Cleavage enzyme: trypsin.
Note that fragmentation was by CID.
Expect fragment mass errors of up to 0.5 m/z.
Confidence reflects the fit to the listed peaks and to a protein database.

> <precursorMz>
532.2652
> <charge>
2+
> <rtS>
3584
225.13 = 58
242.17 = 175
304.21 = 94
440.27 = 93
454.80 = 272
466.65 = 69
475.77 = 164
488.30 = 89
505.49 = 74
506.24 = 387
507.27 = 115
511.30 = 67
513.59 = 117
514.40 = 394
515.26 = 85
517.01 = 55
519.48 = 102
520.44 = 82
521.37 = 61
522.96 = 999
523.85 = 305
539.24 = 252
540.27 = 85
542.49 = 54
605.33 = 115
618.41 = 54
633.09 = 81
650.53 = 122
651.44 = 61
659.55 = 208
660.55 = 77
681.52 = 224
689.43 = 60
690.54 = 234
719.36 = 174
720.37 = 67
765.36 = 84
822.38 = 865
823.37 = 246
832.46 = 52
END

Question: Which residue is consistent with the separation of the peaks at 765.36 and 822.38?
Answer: The step is 57.02; glycine (G) has residue mass 57.02 and matches it.

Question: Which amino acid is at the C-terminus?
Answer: K (lysine).

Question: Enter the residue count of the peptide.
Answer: Number of residues: 10.

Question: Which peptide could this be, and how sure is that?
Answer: {"IQGDMGLAMK": "98%"}

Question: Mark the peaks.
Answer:
225.13 b2-NH3
242.17 b2
475.77 y9²⁺
522.96 p-H2O²⁺
765.36 y7
822.38 y8
823.37 y8 isotope

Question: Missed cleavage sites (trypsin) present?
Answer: None.

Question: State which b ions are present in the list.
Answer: b2.

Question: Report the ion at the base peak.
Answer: It is p-H2O²⁺ at m/z 522.96: the whole peptide after loss of water.